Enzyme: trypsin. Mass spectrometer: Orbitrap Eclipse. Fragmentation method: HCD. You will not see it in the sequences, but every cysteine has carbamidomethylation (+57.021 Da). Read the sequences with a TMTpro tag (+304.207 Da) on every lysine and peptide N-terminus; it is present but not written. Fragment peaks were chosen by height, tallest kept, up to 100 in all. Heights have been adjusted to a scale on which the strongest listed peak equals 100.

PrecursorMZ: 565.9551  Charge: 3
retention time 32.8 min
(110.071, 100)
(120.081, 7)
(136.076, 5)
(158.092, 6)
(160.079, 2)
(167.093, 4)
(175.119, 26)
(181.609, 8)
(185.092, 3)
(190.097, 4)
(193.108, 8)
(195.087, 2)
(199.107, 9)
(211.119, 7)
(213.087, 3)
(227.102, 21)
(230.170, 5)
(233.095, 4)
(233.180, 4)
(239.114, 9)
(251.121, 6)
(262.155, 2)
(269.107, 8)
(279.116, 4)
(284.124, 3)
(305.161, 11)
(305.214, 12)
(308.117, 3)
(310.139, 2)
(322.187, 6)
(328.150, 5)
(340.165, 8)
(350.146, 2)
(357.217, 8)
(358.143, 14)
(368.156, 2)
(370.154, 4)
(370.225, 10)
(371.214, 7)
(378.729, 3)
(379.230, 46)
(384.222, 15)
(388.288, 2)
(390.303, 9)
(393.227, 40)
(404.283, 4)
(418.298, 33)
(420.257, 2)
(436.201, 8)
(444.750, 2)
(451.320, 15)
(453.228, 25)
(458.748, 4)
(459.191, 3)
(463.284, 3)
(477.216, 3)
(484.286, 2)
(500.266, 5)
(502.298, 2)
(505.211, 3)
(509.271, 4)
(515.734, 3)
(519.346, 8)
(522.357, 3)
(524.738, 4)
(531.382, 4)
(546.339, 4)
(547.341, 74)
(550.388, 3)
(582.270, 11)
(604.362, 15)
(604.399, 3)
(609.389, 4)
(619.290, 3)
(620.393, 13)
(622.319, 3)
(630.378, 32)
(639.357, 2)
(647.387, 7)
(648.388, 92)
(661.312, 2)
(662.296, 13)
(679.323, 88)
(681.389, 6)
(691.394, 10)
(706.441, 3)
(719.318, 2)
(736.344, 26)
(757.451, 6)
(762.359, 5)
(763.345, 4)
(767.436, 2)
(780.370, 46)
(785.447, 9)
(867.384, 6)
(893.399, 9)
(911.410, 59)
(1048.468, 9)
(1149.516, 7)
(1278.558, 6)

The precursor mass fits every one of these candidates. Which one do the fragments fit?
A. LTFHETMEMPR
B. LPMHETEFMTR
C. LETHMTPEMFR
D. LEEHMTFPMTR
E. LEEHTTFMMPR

Choice C (LETHMTPEMFR). Count the b and y ions that match: 6 for A, 3 for B, 20 for C, 5 for D and 5 for E.

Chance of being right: 99%
Annotated peaks: y1 (175.119) | y2 (322.187) | y3 (453.228) | y4 (582.270) | y5 (679.323) | y5 2+ (340.165) | y6 (780.370) | y7 (911.410) | y8 (1048.468) | y8 2+ (524.738) | y9 (1149.516) | y10 (1278.558) | b1 (418.298) | b2 (547.341) | b3 (648.388) | b4 (785.447) | b4 2+ (393.227) | b5 2+ (458.748) | b6 2+ (509.271) | b8 2+ (622.319) | y1-NH3 (158.092) | y2-NH3 (305.161) | y3-NH3 (436.201) | y5-H2O (661.312) | y5-NH3 (662.296) | y6-H2O (762.359) | y6-NH3 (763.345) | y7-H2O (893.399) | y8-H2O 2+ (515.734) | b3-H2O (630.378) | b4-H2O (767.436) | b4-H2O 2+ (384.222) | b6-H2O 2+ (500.266) | a1 (390.303) | a2 (519.346) | a3 (620.393) | a4 (757.451) | int. TP (199.107) | int. TH-CO (211.119) | int. PE (227.102) | int. MT (233.095) | int. TH (239.114) | int. MF-CO (251.121) | int. HM (269.107) | int. MF (279.116) | int. TPE-H2O (310.139) | int. TPE (328.150) | int. ETH-H2O (350.146) | int. PEM (358.143) | int. ETH (368.156) | int. THM (370.154) | int. MTPE (459.191) | int. PEMF (505.211) | imm. H (110.071) | imm. F (120.081) | tag ion (305.214)